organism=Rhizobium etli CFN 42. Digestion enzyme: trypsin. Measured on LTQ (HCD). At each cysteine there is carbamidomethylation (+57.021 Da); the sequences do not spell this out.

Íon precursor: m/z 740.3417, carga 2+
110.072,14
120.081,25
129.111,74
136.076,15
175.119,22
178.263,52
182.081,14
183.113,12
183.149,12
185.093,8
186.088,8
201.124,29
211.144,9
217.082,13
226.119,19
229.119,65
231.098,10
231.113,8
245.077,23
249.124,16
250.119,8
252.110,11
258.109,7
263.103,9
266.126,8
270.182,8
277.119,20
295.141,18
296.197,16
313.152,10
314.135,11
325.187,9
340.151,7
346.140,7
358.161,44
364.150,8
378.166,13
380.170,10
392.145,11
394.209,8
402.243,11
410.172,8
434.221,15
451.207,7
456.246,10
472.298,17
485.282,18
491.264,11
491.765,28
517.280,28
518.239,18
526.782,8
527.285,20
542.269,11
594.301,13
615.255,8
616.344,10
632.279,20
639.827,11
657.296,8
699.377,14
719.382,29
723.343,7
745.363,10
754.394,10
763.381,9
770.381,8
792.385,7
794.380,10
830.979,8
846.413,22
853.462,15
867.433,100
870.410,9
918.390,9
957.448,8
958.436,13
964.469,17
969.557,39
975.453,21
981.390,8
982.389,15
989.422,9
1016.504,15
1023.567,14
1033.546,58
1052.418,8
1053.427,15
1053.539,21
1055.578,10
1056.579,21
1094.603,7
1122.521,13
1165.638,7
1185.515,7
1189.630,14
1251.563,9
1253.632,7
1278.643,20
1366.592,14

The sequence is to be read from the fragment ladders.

The 2+ precursor ion, m/z 740.3417, has neutral mass 1478.669 Da.

From the C-terminus, the y series, with water plus one proton (19.018) as its origin:
y1 182.081: +163.063 = Y
y 518.239: +336.158 = unidentified residues
y 632.279: +114.040 = N
y 745.363: +113.084 = L/I
y 846.413: +101.050 = T
y 975.453: +129.040 = E
y 1122.521: +147.068 = F
y 1251.563: +129.042 = E
y 1366.592: +115.029 = D
From the last y ion to the whole peptide (MH+): 113.08 = L/I

Series: b; read from: N-terminus; start: a proton (1.007):
b2 229.119: +228.112 = possibly D + L/I, or E + V, or M + P (order not shown)
b3 358.161: +129.042 = E

Putting the steps together: LDEFETLN<336.158>Y. This is not a full sequence. Leu and Ile weigh the same, so both are written L.

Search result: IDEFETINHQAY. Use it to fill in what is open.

Gap 336.158 -> HQA (336.155)
The whole peptide comes to 1478.668 Da, against 1478.669 measured.

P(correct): 99%
Labelled peaks:
110.072,immonium H
120.081,immonium F
136.076,immonium Y
182.081,y1
201.124,a2
229.119,b2
340.151,b3-H2O
358.161,b3
364.150,y3-NH3
378.166,internal FET
380.170,internal NHQ
392.145,internal DEF
451.207,internal NHQA
518.239,y4
615.255,y5-NH3
632.279,y5
745.363,y6
846.413,y7
957.448,y8-H2O
958.436,y8-NH3
975.453,y8
1122.521,y9
1251.563,y10
1366.592,y11